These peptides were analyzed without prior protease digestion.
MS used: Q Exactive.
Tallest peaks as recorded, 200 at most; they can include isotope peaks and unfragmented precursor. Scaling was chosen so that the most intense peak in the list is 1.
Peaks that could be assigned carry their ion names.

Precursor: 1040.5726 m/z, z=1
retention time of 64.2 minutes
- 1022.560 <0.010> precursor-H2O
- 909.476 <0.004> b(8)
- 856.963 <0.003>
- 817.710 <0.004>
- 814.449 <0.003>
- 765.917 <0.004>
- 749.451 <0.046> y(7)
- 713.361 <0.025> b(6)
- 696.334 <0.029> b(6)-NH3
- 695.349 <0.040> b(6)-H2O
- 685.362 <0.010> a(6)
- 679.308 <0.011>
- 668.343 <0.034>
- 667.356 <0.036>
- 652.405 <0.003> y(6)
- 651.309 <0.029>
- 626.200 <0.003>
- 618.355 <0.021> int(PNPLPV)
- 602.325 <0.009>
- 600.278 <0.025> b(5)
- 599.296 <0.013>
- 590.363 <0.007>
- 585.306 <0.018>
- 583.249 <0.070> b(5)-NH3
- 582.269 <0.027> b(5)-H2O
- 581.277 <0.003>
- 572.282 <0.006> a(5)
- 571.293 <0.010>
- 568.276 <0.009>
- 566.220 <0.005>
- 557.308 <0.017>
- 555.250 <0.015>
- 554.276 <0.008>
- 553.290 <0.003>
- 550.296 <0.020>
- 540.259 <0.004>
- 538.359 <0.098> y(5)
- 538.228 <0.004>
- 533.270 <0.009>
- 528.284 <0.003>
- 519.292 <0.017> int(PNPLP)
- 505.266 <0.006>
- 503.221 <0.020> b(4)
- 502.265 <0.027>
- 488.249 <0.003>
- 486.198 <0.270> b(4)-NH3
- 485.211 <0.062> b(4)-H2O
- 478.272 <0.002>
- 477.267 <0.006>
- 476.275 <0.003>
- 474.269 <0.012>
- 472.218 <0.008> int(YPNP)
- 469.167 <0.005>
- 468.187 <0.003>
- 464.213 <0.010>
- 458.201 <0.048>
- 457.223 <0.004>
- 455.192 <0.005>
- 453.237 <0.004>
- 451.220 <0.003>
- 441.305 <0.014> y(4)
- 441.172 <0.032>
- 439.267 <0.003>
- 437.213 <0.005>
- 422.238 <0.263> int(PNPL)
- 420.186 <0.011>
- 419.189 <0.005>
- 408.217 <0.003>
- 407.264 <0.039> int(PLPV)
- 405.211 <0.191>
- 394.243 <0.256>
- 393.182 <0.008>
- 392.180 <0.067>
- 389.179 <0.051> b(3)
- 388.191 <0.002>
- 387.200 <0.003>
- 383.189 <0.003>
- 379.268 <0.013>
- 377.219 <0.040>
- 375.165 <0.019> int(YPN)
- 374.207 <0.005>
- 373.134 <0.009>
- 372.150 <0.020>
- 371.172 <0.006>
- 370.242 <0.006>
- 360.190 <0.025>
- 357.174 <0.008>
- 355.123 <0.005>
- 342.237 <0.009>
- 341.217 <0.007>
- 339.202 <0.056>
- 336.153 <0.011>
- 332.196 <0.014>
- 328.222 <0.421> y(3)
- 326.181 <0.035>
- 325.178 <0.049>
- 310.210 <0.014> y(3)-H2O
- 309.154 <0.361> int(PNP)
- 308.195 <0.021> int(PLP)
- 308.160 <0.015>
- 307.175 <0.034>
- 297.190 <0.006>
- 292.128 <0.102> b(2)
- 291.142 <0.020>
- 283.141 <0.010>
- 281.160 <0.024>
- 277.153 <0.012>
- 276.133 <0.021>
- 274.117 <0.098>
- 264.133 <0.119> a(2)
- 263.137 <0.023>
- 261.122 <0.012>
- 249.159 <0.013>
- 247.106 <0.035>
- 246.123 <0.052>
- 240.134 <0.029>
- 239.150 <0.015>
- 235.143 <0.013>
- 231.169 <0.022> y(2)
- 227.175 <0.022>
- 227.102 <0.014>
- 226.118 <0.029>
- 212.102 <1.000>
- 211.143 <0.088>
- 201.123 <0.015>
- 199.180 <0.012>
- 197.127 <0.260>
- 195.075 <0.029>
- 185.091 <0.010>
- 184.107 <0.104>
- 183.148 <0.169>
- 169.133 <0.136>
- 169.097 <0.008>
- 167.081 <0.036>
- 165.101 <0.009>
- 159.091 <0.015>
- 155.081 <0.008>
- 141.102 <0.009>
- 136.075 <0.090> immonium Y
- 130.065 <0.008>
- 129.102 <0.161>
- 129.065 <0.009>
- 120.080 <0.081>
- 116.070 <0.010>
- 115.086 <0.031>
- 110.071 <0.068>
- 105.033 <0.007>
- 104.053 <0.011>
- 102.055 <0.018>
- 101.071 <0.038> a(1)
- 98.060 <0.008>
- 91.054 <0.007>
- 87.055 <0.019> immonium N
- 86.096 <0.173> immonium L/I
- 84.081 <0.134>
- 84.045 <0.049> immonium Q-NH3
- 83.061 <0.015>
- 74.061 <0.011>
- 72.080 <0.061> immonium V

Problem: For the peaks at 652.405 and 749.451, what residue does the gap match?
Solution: Here the gap is 97.046, a match for proline (P) with its residue mass of 97.053.

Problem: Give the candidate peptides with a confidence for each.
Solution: QYPNPLPVL, very high

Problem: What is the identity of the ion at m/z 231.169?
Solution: m/z 231.169, ion y(2), the last 2 residues (VL), charge 1+.